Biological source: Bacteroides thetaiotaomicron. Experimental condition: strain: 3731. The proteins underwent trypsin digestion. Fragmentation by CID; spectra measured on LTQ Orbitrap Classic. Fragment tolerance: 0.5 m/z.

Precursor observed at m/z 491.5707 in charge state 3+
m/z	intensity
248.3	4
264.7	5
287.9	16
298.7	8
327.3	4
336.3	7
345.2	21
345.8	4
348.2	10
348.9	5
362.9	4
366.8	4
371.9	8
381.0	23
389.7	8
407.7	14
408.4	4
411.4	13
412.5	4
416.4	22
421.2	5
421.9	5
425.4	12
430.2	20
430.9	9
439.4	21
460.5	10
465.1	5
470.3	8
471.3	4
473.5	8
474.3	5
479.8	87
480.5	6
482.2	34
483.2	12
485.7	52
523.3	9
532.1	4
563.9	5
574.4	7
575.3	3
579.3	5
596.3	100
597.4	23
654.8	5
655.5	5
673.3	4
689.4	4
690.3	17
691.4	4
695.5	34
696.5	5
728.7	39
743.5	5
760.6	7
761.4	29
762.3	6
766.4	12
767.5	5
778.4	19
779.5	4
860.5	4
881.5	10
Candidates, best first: {"QGKYDDAVNAYTK": 0.99}
PTMs: none
Calculated monoisotopic mass: 1471.6943 Da
Explained intensity: 56%
Backbone bonds with an ion: 7 of 12
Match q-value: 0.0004
Neutral mass: 1471.690 Da
Fragment assignments:
y2+	248.3
y3+	411.4
y4+	482.2
y5+	596.3
y5++	298.7
y6+	695.5
y6++	348.2
y7+	766.4
y8+	881.5
b7+	778.4
b7++	389.7
b8++	439.4
y5-NH3+	579.3
b5-H2O+	574.4
b6-NH3+	690.3
b6-H2O++	345.2
b7-NH3+	761.4
b8-H2O++ or y11+++	430.2
parent-H2O+++	485.7
y3+ iso1	412.5
y4+ iso1	483.2
y5+ iso1	597.4
b6-NH3+ iso1	691.4
y6+ iso1	696.5
b7-NH3+ iso1	762.3
y7+ iso1	767.5
b7+ iso1	779.5